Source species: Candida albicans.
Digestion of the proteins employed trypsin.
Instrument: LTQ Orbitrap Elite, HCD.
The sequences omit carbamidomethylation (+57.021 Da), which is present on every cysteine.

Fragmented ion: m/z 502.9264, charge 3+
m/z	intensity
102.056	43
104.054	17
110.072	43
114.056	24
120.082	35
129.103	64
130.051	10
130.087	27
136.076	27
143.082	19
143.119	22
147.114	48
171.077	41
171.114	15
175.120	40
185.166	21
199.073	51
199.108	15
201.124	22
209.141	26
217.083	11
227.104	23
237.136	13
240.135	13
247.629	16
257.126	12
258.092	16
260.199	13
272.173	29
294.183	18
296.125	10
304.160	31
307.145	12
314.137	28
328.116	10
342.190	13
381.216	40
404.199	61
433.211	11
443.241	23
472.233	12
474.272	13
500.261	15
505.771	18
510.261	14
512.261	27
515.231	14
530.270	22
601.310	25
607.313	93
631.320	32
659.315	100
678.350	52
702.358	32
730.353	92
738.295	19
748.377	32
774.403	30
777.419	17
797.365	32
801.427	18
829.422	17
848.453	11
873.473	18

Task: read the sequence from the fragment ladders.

The precursor at m/z 502.9264 with charge 3+ has a neutral mass of 1505.757 Da.

For the y series, read from the C-terminus and start from water plus a proton (19.018):
y1 147.114: +128.096 = K
y2 294.183: +147.069 = F
y3 381.216: +87.033 = S
y4 510.261: +129.045 = E
y5 607.313: +97.052 = P
y6 678.350: +71.037 = A
y7 777.419: +99.069 = V
y8 848.453: +71.034 = A
The last y ion falls 658.31 short of MH+, which corresponds to a stretch that the mass alone does not identify

b ions read from the N-terminal end; the starting point is a proton (1.007):
b? 342.190: +341.183 = a stretch that the mass alone does not identify
b? 443.241: +101.051 = T
b? 530.270: +87.029 = S
b? 659.315: +129.045 = E
b? 730.353: +71.038 = A
b? 829.422: +99.069 = V

Together the steps give [341.183 Da]TSEAVAPESFK, with each open stretch written as its mass.

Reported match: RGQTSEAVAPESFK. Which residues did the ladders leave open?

341.183 = RGQ (calculated 341.181)
Calculated mass 1505.747 Da; observed 1505.757 Da.

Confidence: 99%
Peak assignments: 102.06: imm. E | 120.08: imm. F | 129.10: y1-18 | 130.09: y1-17 | 147.11: y1 | 257.13: b5-17^2+ | 294.18: y2 | 296.13: int. PES-18 | 304.16: y5^2+ | 314.14: int. PES | 342.19: b3 | 381.22: y3 | 443.24: b4 | 510.26: y4 | 512.26: b5-18 | 530.27: b5 | 607.31: y5 | 631.32: a6 | 659.32: b6 | 678.35: y6 | 702.36: a7 | 730.35: b7 | 777.42: y7 | 801.43: a8 | 829.42: b8 | 848.45: y8